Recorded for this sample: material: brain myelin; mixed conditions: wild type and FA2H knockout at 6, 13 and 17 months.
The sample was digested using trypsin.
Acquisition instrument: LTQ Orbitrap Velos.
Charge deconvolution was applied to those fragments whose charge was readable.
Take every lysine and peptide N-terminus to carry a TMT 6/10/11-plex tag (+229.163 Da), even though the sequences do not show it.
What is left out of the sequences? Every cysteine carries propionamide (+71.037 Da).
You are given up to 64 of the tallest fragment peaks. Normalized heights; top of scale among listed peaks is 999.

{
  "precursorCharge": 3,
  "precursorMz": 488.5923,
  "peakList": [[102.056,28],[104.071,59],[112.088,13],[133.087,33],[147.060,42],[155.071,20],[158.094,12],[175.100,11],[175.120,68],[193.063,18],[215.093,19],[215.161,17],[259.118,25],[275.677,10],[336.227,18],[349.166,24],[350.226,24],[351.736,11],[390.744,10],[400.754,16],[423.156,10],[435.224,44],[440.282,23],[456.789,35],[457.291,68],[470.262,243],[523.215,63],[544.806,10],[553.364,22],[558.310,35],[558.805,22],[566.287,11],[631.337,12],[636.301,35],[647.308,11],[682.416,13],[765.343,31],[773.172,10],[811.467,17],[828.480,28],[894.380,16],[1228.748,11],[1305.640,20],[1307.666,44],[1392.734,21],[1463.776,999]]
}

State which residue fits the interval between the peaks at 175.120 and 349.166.
The step is 174.046; cysteine (C) with propionamide has residue mass 174.046 and matches it.

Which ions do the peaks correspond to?
175.120,y1
349.166,y2
523.215,y3
636.301,y4
765.343,y5
894.380,y6
350.226,b4++
828.480,b5
558.310,b7++
158.094,y1-NH3
440.282,b2-NH3
553.364,b3-NH3
682.416,b4-NH3
811.467,b5-NH3
1463.776,precursor
102.056,imm E
112.088,imm R-NH3

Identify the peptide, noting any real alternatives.
- RALEELCCR	0.99

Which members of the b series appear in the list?
b4, b5 and b7.

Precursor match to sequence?
Theoretical m/z = 488.5935, thus error = -2.5 ppm.

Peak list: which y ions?
y1, y2, y3, y4, y5 and y6.